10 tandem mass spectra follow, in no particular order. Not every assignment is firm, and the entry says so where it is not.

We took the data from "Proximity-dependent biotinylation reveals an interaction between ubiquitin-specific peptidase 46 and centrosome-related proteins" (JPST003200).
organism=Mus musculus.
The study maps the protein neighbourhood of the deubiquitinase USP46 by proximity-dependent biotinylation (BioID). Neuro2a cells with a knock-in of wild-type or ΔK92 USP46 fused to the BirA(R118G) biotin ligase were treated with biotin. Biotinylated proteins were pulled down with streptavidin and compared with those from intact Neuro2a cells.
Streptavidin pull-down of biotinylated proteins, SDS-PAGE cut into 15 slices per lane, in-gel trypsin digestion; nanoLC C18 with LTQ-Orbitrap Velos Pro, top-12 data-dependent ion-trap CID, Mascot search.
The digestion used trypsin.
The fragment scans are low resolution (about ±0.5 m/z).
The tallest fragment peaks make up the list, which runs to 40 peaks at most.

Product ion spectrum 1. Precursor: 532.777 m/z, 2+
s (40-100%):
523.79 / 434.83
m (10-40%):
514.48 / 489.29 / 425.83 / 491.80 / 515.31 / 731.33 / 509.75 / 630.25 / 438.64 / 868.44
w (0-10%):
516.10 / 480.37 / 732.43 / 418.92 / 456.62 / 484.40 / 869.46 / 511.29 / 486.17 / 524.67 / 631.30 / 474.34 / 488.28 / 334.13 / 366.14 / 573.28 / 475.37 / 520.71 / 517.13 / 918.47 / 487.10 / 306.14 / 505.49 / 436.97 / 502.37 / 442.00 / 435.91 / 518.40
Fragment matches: a3+ at 306.14, b3+ at 334.13, y7++ at 366.14, y8-H2O++ at 425.83, y8++ at 434.83, precursor-H2O++ at 523.79, y5+ at 573.28, y6+ at 630.25, y6+ 13C at 631.30, y7+ at 731.33, y7+ 13C at 732.43, y8+ at 868.44, y8+ 13C at 869.46, b9+ at 918.47
Likeliest peptide: PVHTGPNSQK - 0.99

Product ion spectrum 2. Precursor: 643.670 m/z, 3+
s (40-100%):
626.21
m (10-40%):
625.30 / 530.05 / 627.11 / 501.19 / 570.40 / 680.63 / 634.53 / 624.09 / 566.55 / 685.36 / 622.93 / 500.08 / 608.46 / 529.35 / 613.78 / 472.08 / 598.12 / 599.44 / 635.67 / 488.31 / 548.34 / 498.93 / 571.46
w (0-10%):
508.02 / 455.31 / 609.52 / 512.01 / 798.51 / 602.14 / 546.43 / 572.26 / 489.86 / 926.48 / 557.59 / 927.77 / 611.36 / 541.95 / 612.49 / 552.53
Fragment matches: b10++ at 566.55, y5+ at 570.40, y5+ 13C at 571.46, b11++ at 622.93, b12++ at 680.63, y6+ at 685.36, y7+ at 798.51, y8+ at 926.48
Likeliest peptide: YNRN[Deamidated]GVNALQLDPALNR - 0.45 or YNRNGVN[Deamidated]ALQLDPALNR - 0.10 or YN[Deamidated]RNGVNALQLDPALNR - 0.05 or YNRNGVNALQ[Deamidated]LDPALNR - 0.05 or something else - 0.35
The site of the modification is ambiguous.

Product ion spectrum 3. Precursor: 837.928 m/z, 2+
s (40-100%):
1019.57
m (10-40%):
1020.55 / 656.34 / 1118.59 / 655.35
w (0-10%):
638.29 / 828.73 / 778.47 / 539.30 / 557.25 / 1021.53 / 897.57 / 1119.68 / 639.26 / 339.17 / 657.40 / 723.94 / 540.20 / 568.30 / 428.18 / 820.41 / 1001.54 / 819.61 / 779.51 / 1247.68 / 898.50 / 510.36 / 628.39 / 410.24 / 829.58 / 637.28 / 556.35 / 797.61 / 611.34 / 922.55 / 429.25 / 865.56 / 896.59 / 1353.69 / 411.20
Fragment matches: b3-H2O+ at 339.17, b4-H2O+ at 410.24, b4+ at 428.18, y9++ at 510.36, b5-H2O+ at 539.30, b5+ at 557.25, y4+ at 568.30, a6+ at 628.39, b6-H2O+ at 638.29, b6+ at 656.34, b6+ 13C at 657.40, y13++ at 723.94, y6+ at 778.47, y6+ 13C at 779.51, precursor-H2O++ at 828.73, y7+ at 865.56, b9+ at 897.57, b9+ 13C at 898.50, y8+ at 922.55, y9-H2O+ at 1001.54, y9+ at 1019.57, y9+ 13C at 1020.55, y10+ at 1118.59, y10+ 13C at 1119.68, y11+ at 1247.68, b13+ at 1353.69
Likeliest peptide: Q[Deamidated]VQAEVPGSPIFVM[Oxidation]R - 0.80 or QVQ[Deamidated]AEVPGSPIFVM[Oxidation]R - 0.15
The site of the modification is ambiguous.

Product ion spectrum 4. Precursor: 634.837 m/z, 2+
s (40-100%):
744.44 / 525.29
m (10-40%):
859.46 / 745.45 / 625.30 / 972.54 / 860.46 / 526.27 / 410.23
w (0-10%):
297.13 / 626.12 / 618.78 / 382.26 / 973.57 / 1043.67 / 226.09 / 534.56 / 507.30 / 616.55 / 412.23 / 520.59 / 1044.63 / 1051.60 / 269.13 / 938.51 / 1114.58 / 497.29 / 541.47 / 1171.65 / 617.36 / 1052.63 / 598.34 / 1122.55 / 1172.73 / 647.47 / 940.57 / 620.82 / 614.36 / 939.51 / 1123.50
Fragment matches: b3+ at 226.09, a4+ at 269.13, b4+ at 297.13, a5+ at 382.26, b5+ at 410.23, y4-H2O+ at 412.23, a6+ at 497.29, b6-H2O+ at 507.30, b6+ at 525.29, b6+ 13C at 526.27, y6+ at 647.47, y7+ at 744.44, y7+ 13C at 745.45, y8+ at 859.46, y8+ 13C at 860.46, b10+ at 938.51, b10+ 13C at 939.51, y9+ at 972.54, y9+ 13C at 973.57, y10+ at 1043.67, y10+ 13C at 1044.63, b11+ at 1051.60, b11+ 13C at 1052.63, y11+ at 1114.58, b12+ at 1122.55, b12+ 13C at 1123.50, y12+ at 1171.65, y12+ 13C at 1172.73
Likeliest peptide: PGAALDPGC[Carbamidomethyl]VIAK - 0.99

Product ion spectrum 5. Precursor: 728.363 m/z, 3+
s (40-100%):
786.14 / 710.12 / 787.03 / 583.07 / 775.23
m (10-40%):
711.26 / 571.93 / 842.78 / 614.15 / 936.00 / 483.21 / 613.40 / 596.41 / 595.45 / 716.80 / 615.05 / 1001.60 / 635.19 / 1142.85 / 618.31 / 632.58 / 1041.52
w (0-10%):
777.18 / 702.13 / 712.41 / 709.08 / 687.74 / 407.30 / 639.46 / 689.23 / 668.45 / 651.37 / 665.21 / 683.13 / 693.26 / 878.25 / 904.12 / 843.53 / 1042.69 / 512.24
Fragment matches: b5-NH3+ at 483.21, b10-H2O++ at 512.24, y10++ at 571.93, b6-NH3+ at 596.41, b6+ at 613.40, y5+ at 618.31, y12++ at 689.23, b7+ at 710.12, y14-H2O++ at 777.18, y14++ at 786.14, y15++ at 842.78, y16++ at 878.25, b10+ at 1041.52, b10+ 13C at 1042.69, y10+ at 1142.85
Likeliest peptide: QGQDAIPPPDPGEQIFNLPK plus a sodium ion in place of a proton (+21.982 Da), site not determined - 0.40 or something else - 0.60

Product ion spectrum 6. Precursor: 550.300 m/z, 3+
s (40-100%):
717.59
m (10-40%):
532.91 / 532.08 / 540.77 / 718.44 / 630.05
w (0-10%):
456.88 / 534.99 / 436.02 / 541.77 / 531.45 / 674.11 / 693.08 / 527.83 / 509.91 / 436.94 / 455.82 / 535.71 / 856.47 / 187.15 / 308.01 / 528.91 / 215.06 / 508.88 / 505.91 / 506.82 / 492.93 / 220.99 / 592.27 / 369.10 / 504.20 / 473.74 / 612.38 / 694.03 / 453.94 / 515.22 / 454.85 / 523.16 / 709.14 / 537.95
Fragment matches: none
Likeliest peptide: no peptide assigned

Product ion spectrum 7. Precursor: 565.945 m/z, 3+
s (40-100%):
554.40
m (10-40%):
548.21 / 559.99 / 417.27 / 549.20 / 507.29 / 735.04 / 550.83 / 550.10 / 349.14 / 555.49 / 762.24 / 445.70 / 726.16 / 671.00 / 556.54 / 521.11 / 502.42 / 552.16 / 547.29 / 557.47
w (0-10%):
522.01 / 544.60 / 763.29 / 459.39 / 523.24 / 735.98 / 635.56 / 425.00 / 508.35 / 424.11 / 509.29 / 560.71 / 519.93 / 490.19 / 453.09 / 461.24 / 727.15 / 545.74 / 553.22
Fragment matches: none
Likeliest peptide: unidentified

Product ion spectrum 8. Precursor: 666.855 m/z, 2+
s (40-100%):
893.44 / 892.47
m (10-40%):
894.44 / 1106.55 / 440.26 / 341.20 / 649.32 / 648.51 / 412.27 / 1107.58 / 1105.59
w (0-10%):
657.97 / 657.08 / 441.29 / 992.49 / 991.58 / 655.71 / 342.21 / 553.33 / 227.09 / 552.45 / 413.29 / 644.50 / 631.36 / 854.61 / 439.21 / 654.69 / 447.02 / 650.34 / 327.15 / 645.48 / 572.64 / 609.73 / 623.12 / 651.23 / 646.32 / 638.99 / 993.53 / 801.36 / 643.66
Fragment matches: b2+ at 227.09, b3+ at 341.20, a4+ at 412.27, y3+ at 439.21, b4+ at 440.26, b4+ 13C at 441.29, b6-H2O+ at 648.51, b6-NH3+ or y5-H2O+ at 649.32, precursor-H2O++ at 657.97, y7+ at 893.44, y8+ at 992.49, y8+ 13C at 993.53, y9+ at 1106.55, y9+ 13C at 1107.58
Likeliest peptide: ILNVPQ[Deamidated]DLYEK - 0.65 or ILN[Deamidated]VPQDLYEK - 0.30
The site of the modification is ambiguous.

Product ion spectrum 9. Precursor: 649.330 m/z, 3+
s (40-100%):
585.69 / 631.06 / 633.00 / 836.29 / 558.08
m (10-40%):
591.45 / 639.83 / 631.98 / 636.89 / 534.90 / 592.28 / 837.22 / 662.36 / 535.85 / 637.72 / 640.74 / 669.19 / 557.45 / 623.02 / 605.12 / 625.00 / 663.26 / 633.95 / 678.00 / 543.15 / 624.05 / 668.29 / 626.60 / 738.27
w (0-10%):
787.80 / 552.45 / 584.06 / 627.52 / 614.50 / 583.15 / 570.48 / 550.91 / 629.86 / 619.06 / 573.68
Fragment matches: b11++ at 534.90, y12-H2O++ at 550.91, y6+ at 591.45, y19+++ at 629.86, b13-H2O++ at 633.00, y7+ at 662.36, y17++ at 836.29
Likeliest peptide: GDTPVLDKGQGDVATTANGK via the M+2 peak - 0.80 or something else - 0.20

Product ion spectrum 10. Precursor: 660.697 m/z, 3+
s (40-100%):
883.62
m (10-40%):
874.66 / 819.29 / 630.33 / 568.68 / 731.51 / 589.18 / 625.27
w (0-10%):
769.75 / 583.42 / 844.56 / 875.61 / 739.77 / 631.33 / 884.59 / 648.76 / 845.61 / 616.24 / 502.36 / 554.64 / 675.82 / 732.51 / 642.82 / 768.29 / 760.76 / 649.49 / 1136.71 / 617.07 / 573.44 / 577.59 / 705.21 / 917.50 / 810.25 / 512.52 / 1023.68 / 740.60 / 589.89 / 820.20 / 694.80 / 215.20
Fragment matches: b2+ at 215.20, y5+ at 502.36, b9++ at 512.52, b10++ at 568.68, y6+ at 573.44, y17-H2O+++ at 583.42, b11++ at 625.27, y7+ at 630.33, y7+ 13C at 631.33, b12++ at 675.82, y8+ at 731.51, y8+ 13C at 732.51, y15++ at 769.75, y16++ at 819.29, y9+ at 844.56, y17-H2O++ at 874.66, y17++ at 883.62, b18++ at 917.50, b9+ at 1023.68, b10+ at 1136.71
Likeliest peptide: TIQVEN[Deamidated]SHLILTGAGALNK - 0.60 or TIQ[Deamidated]VENSHLILTGAGALNK - 0.30
The site of the modification is ambiguous.